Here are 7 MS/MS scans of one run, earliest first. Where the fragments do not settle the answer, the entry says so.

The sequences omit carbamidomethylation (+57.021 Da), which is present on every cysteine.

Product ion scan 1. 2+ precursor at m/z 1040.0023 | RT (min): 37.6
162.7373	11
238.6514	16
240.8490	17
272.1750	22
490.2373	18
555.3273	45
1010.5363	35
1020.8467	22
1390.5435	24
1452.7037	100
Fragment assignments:
y2 +PR: 272.1750
y5 +PSV: 555.3273
y10: 1010.5363
y14: 1452.7037
Assignment: IDPTAEPETDGQGNVPSVPR [60%]
Observed mass: 2077.990 Da

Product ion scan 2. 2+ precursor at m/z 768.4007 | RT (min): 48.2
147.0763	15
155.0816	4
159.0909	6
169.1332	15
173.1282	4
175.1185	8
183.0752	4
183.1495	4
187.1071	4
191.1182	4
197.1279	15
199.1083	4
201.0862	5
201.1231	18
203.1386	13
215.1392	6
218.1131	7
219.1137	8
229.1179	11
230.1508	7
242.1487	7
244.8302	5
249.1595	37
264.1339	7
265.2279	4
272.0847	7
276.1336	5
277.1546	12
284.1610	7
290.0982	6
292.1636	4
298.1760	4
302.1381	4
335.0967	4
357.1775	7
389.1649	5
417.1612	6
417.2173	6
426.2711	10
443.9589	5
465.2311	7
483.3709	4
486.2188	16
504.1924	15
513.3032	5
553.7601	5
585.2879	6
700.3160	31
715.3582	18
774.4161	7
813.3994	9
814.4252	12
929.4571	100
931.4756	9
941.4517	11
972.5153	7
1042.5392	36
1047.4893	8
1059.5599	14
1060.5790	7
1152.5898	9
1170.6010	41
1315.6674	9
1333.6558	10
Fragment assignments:
y2 +IA: 203.1386
b2 +KT: 230.1508
b4 +PV: 426.2711
b5 +S: 513.3032
b7 +SD: 715.3582
b8 +V: 814.4252
b9 +D: 929.4571
b9(2+): 465.2311
b10 +L: 1042.5392
b11 +Q: 1170.6010
b12 +Y: 1333.6558
b11-H2O: 1152.5898
b12-H2O: 1315.6674
int. SSD-H2O: 272.0847
int. PVS: 284.1610
int. SSD: 290.0982
int. TPV: 298.1760
int. DLQ: 357.1775
int. VSSD: 389.1649
int. SDVD: 417.1612
int. PVSSD: 486.2188
int. PVSSDV: 585.2879
Assignment: KTPVSSDVDLQYIA [99%]
Precursor mass error: -0.7 ppm; Protein match: Cell division control protein 48 (MMYC01_207717, A0A175VYV0); Position in protein: 684-697; Observed mass: 1534.787 Da

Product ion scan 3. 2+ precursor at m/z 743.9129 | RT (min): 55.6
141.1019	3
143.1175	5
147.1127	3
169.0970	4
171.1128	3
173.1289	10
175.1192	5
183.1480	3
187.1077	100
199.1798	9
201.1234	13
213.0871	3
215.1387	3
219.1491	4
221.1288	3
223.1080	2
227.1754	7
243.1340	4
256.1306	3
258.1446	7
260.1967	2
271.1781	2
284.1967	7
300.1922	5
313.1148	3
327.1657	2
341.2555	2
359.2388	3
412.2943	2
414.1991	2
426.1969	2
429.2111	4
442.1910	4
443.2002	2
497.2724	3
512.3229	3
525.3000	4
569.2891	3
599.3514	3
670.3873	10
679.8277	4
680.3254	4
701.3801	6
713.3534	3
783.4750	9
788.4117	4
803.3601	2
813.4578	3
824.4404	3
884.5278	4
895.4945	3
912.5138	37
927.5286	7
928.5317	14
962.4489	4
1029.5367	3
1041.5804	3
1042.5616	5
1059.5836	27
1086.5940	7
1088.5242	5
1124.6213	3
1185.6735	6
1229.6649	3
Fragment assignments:
y2 +PA: 187.1077
y3 +A: 258.1446
b3 +KLV: 341.2555
b5 +GN: 512.3229
b6 +S: 599.3514
b7 +A: 670.3873
b8 +L: 783.4750
b9 +E: 912.5138
b10 +F: 1059.5836
y2-H2O: 169.0970
b9-NH3: 895.4945
b10-H2O: 1041.5804
b10-NH3: 1042.5616
int. VA-CO: 143.1175
int. VA: 171.1128
int. LE-CO: 215.1387
int. LE: 243.1340
Assignment: KLVGNSALEFVAAPA [90%]
Precursor mass error: -5.3 ppm; Protein match: GTP-binding nuclear protein (MMYC01_207430, A0A175VUN5); Position in protein: 153-167; Observed mass: 1485.811 Da

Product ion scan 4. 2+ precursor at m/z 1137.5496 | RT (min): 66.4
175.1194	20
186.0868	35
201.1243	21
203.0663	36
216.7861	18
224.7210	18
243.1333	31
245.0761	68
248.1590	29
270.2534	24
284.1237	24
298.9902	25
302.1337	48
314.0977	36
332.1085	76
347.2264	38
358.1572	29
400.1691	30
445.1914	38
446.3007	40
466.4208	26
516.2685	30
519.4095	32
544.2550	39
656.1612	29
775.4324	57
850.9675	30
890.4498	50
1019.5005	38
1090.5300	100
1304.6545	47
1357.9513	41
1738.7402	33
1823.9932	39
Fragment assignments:
y2 +TK: 248.1590
y3 +V: 347.2264
y4 +V: 446.3007
y8: 775.4324
y9 +D: 890.4498
y10 +E: 1019.5005
y11 +A: 1090.5300
y13 +TL: 1304.6545
b3 +VSD: 302.1337
b5 +EL: 544.2550
b3-H2O: 284.1237
int. GQ: 186.0868
int. SD: 203.0663
int. EL: 243.1333
int. DE: 245.0761
int. SDE-H2O: 314.0977
int. SDE: 332.1085
int. DEL: 358.1572
int. SDEL: 445.1914
Assignment: VSDELFDYTLAEDGSGQVVTK selected as M+1 [99%]
Protein match: Uncharacterized protein (MMYC01_201464, A0A175WCA1); Position in protein: 176-196; Observed mass: 2273.085 Da (M+1 peak)

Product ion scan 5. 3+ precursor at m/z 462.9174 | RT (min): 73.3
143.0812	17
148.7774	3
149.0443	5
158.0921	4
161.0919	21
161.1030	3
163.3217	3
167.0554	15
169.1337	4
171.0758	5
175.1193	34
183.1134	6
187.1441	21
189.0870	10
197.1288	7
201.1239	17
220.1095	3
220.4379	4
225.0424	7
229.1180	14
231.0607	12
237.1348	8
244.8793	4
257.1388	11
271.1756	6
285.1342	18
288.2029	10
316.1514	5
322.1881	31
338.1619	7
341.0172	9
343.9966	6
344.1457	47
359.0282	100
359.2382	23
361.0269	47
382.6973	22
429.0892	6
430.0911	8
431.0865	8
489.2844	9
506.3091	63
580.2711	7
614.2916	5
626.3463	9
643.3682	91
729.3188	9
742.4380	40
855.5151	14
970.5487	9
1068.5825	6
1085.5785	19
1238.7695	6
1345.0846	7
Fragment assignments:
y1 +R: 175.1193
y2 +L: 288.2029
y3 +A: 359.2382
y4 +F: 506.3091
y5 +H: 643.3682
y5(2+): 322.1881
y6 +V: 742.4380
y7 +L: 855.5151
y8 +D: 970.5487
y9 +D: 1085.5785
b2 +ST: 189.0870
y1-NH3: 158.0921
y2-NH3: 271.1756
y4-NH3: 489.2844
y5-NH3: 626.3463
b2-H2O: 171.0758
a2: 161.0919
int. ID-CO: 201.1239
int. ID: 229.1180
int. DD: 231.0607
int. VH: 237.1348
int. HF-CO: 257.1388
int. HF: 285.1342
int. IDD: 344.1457
Assignment: STIDDLVHFALR [99%]
Precursor mass error: +0.0 ppm; Protein match: mitochondrial processing peptidase (MMYC01_208510, A0A175VUV3); Position in protein: 359-370; Observed mass: 1385.730 Da

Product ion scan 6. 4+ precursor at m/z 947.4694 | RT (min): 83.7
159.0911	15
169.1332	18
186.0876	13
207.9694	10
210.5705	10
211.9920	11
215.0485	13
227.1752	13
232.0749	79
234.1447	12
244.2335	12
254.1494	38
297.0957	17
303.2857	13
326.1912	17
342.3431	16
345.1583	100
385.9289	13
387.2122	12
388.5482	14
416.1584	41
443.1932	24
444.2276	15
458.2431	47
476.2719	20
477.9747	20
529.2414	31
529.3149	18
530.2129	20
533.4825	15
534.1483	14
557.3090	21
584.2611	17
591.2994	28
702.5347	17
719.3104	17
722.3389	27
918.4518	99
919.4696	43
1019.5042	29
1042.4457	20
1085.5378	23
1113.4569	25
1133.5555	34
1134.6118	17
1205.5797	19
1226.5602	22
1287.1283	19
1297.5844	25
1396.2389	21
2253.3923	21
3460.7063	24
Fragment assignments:
y2 +SK: 234.1447
y4 +EL: 476.2719
y5 +D: 591.2994
y6 +M: 722.3389
y8 +PV: 918.4518
y9 +T: 1019.5042
y10 +N: 1133.5555
b2 +AC: 232.0749
b3 +L: 345.1583
b4 +I: 458.2431
b5 +V: 557.3090
b10: 1085.5378
a5: 529.3149
int. AN: 186.0876
int. LI: 227.1752
int. DGWG: 416.1584
int. PVMD: 443.1932
int. PSEES: 530.2129
imm. W: 159.0911
Assignment: ACLIVIDGWGIPSEESP(ox)KDGDAIAAANTPVMDELSK selected as M+1 [30%]; else ACLIVIDGWGIP(ox)SEESPKDGDAIAAANTPVMDELSK selected as M+1 [30%]; else ACLIVIDGW(ox)GIPSEESPKDGDAIAAANTPVMDELSK selected as M+1 [25%]
The doubt is over which residue is modified.
Protein match: 2,3-bisphosphoglycerate-independent phosphoglycerate mutase (MMYC01_206046, A0A175VZ47); Position in protein: 7-42; Observed mass: 3785.848 Da (M+1 peak)

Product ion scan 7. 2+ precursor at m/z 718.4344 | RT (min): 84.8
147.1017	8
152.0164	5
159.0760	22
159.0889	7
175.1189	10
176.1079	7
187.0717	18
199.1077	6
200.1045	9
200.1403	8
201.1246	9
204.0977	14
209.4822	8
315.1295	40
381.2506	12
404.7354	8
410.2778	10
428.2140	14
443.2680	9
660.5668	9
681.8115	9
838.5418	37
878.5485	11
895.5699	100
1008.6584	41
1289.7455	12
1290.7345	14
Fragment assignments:
y1 +R: 175.1189
y8: 838.5418
y9 +G: 895.5699
y10 +L: 1008.6584
b2 +DA: 187.0717
b3 +Q: 315.1295
b4 +L: 428.2140
y9-NH3: 878.5485
a2: 159.0760
int. AQ: 200.1045
int. LLGP: 381.2506
Assignment: DAQLLGPGLLVLAR [90%]
Precursor mass error: -1.1 ppm; Protein match: Cullin-associated NEDD8-dissociated protein 1, C-terminal part (MMYC01_205763, A0A175W2L0); Position in protein: 831-844; Observed mass: 1434.854 Da

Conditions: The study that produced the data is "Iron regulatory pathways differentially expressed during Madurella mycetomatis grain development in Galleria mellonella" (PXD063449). Sample source (organism): Madurella mycetomatis. Recorded for this sample: strain: MM55; material: mycelia; treatment: iron limitation; time: 7 days; medium: iron-deplete yeast nitrogen base with glucose and glutamine, pH 6.5; extract: SDS lysate, FASP tryptic digest. Proteins were subjected to digestion with trypsin. For these measurements the instrument was Q Exactive and fragmentation was done by HCD.